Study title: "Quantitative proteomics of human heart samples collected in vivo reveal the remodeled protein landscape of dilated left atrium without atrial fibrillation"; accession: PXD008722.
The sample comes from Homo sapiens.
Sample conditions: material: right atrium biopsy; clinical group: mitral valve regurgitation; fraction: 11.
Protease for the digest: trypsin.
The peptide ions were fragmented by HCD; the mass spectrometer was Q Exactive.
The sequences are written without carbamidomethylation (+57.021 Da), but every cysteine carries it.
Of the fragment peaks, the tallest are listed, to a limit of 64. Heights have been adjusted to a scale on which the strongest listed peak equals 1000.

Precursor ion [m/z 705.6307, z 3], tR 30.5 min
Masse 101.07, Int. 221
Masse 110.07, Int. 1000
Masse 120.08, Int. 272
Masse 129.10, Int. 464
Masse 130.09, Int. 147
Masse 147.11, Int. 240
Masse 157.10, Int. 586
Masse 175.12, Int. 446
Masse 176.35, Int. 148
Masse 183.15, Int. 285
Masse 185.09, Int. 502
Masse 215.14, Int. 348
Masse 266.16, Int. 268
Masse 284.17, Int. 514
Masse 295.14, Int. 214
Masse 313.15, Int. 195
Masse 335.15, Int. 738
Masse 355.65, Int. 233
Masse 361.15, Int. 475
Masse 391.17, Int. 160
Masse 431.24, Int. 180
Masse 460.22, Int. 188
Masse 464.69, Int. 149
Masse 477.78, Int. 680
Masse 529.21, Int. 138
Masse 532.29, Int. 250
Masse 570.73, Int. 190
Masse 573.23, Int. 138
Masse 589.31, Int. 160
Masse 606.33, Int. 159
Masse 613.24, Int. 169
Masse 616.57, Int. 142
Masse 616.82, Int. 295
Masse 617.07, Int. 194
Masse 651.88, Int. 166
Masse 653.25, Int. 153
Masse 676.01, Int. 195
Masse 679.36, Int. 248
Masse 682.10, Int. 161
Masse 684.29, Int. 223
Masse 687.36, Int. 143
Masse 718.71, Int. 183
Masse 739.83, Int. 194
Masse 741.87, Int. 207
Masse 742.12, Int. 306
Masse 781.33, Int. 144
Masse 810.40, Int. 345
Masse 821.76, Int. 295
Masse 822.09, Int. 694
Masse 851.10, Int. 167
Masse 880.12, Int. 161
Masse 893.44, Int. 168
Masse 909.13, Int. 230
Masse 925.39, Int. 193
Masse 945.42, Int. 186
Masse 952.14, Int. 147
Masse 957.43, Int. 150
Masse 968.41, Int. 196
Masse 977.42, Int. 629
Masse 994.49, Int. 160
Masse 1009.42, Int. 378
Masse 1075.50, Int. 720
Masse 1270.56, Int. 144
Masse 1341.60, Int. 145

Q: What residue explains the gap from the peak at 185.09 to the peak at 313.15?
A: Gap of 128.06 observed, consistent with residue mass 128.06 for glutamine (Q).

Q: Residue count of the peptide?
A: The peptide has 17 residues.

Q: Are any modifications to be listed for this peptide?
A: Yes. Modification list: oxidation on M8 and oxidation on M11.

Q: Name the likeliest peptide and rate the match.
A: PSQMEHAM[+15.9949]ETM[+15.9949]MFTFHK
Assignment confidence: 0.98

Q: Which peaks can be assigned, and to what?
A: y1+ 147.11, y2+ 284.17, y3+ 431.24, y4+ 532.29, y5+ 679.36, y6+ 810.40, y7+ 957.43, y16++ 1009.42, b2+ 185.09, b3+ 313.15, b5+ 573.23, b6++ 355.65, b7+ 781.33, b7++ 391.17, b8++ 464.69, b9++ 529.21, b11++ 653.25, y1-H2O+ 129.10, y1-NH3+ 130.09, y2-H2O+ 266.16, y10-CH4SO+ 1270.56, y11-CH4SO+ 1341.60, y16-CH4SO++ 977.42, b3-H2O+ 295.14, b10-H2O++ 570.73, a2+ 157.10, imm. Q 101.07, imm. H 110.07, imm. F 120.08